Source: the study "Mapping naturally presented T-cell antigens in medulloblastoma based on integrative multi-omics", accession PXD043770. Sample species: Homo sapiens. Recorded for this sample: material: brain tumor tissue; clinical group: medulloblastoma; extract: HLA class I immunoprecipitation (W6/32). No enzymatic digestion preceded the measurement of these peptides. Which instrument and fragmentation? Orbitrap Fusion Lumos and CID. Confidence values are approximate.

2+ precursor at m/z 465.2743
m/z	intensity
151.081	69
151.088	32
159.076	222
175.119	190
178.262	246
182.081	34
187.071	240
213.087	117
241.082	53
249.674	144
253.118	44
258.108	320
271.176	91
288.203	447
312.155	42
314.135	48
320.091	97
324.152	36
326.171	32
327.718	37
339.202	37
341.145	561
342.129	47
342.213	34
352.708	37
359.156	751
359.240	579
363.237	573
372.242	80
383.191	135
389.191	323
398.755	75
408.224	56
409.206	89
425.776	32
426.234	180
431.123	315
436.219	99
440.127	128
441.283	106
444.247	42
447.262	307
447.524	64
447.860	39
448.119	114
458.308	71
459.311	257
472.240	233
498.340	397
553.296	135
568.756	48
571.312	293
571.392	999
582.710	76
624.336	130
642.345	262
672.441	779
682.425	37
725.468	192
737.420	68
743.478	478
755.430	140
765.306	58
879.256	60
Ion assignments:
175.119	y1
288.203	y2
359.240	y3
458.308	y4
571.392	y5
672.441	y6
743.478	y7
372.242	y7(2+)
187.071	b2
258.108	b3
359.156	b4
472.240	b5
571.312	b6
642.345	b7
755.430	b8
271.176	y2-NH3
342.213	y3-NH3
441.283	y4-NH3
327.718	y6-H2O(2+)
725.468	y7-H2O
363.237	y7-H2O(2+)
398.755	y8-H2O(2+)
341.145	b4-H2O
553.296	b6-H2O
624.336	b7-H2O
737.420	b8-H2O
159.076	a2
444.247	a5
Leading candidate: DAATIVALR (very strong)
Modifications: none | Elemental formula: C40H72N12O13 | Monoisotopic mass: 928.5342 Da | Error: -0.1 ppm | Share of listed intensity explained: 67% | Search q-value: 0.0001 | Protein: Nucleus accumbens-associated protein 2 (NACC2, Q96BF6) | Stretches of unproven order: D1-A2